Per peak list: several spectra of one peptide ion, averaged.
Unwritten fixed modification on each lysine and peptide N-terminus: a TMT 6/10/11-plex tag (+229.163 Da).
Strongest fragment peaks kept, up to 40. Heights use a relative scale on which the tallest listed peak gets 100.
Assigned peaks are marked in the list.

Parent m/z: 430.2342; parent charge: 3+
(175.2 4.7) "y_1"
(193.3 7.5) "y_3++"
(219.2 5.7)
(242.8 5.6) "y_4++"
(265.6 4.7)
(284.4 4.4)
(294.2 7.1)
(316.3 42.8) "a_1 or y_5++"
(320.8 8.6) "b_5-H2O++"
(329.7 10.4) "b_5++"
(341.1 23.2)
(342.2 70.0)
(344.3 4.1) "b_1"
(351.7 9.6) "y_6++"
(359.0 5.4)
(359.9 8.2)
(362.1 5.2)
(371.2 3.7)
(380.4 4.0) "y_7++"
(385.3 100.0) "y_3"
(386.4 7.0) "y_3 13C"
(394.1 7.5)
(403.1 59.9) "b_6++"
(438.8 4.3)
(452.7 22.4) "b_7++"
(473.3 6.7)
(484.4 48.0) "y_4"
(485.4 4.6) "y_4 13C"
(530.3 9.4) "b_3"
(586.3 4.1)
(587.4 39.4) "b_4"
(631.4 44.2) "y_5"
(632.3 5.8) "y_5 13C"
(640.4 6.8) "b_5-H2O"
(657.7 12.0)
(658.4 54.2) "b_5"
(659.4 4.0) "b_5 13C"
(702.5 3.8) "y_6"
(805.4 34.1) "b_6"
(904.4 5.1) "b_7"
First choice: NEGGAM(+15.99)VPIR
Conf.: very strong, 99%
Alternatives: none
PTMs: oxidation on M6 | Molecular formula: C51[13C]4H94N15[15N]O17S | Backbone bonds with an ion: 7 of 9

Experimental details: Sample origin: Zea mays. The method of fragmentation was CID. Expect fragment mass errors of up to 0.5 m/z.